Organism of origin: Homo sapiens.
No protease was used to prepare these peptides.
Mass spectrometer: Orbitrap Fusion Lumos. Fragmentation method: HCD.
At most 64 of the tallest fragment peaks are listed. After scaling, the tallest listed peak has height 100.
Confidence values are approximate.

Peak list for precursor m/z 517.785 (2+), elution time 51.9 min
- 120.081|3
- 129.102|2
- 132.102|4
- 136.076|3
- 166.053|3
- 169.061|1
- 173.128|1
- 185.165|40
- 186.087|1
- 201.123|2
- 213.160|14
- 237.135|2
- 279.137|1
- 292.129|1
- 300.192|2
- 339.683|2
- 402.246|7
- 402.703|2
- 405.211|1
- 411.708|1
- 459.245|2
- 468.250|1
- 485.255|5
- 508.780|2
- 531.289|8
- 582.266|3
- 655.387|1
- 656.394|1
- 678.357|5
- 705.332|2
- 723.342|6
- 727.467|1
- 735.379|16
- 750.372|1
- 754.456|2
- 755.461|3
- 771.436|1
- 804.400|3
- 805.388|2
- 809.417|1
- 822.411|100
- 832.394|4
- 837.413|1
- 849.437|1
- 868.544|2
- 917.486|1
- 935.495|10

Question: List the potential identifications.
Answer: VLSGFEQRV
Confidence: near certain

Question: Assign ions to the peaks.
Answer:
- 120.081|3 imm. F
- 129.102|2 unknown
- 132.102|4 unknown
- 136.076|3 unknown
- 166.053|3 unknown
- 169.061|1 unknown
- 173.128|1 internal LS-CO
- 185.165|40 a2
- 186.087|1 unknown
- 201.123|2 internal LS
- 213.160|14 b2
- 237.135|2 unknown
- 279.137|1 unknown
- 292.129|1 internal SGF
- 300.192|2 b3
- 339.683|2 y5^2
- 402.246|7 y3
- 402.703|2 y7-H2O^2
- 405.211|1 internal LSGF
- 411.708|1 y7^2
- 459.245|2 b8^2
- 468.250|1 y8^2
- 485.255|5 unknown
- 508.780|2 precursor-H2O^2
- 531.289|8 y4
- 582.266|3 unknown
- 655.387|1 unknown
- 656.394|1 unknown
- 678.357|5 y5
- 705.332|2 unknown
- 723.342|6 unknown
- 727.467|1 unknown
- 735.379|16 y6
- 750.372|1 unknown
- 754.456|2 unknown
- 755.461|3 unknown
- 771.436|1 unknown
- 804.400|3 y7-H2O
- 805.388|2 y7-NH3
- 809.417|1 unknown
- 822.411|100 y7
- 832.394|4 unknown
- 837.413|1 unknown
- 849.437|1 unknown
- 868.544|2 unknown
- 917.486|1 b8
- 935.495|10 y8

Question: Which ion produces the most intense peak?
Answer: m/z: 822.411 | Ion: y7 | Description: the last 7 residues (SGFEQRV), charge 1+